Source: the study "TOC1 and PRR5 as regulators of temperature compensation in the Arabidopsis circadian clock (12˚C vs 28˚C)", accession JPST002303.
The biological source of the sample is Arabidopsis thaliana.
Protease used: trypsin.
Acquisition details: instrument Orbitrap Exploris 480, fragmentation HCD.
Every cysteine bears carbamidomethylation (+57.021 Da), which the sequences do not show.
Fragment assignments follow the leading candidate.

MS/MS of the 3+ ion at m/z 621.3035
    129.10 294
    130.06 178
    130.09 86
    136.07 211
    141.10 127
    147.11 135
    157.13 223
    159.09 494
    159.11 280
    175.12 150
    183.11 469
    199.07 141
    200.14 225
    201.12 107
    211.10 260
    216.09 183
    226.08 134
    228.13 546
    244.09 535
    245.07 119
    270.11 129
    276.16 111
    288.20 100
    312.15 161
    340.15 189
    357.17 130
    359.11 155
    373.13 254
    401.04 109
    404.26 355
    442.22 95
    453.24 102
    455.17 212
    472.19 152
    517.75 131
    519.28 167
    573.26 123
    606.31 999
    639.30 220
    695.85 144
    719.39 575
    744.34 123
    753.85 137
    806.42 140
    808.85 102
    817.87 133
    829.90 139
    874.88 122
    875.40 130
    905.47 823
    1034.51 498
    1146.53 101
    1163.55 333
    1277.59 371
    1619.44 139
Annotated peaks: y1 (175.12), y2 (276.16), y3 (404.26), y4 (519.28), y5 (606.31), y6 (719.39), y7 (905.47), y7^2+ (453.24), y8 (1034.51), y8^2+ (517.75), y9 (1163.55), y10 (1277.59), y10^2+ (639.30), y11^2+ (695.85), y13^2+ (817.87), b2 (228.13), b3 (357.17), b4 (472.19), y9-NH3 (1146.53), y12-H2O^2+ (744.34), b2-NH3 (211.10), b3-NH3 (340.15), b4-NH3 (455.17), a2 (200.14), internal IS-H2O (183.11), internal IS (201.12), internal NE-CO (216.09), internal NE-H2O (226.08), internal NE (244.09), internal ED (245.07), internal NED (359.11), internal NEE (373.13), imm. W (159.09)
Best hit: LNEDINEEWISDKTR
ID confidence: 99%
Could also be: none
Chemical formula: C79H124N22O30; Calculated monoisotopic mass: 1860.8854 Da; Precursor mass error: +1.8 ppm; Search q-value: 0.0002; Measured neutral mass: 1860.889 Da; Residues whose order the peaks leave open: L1-N2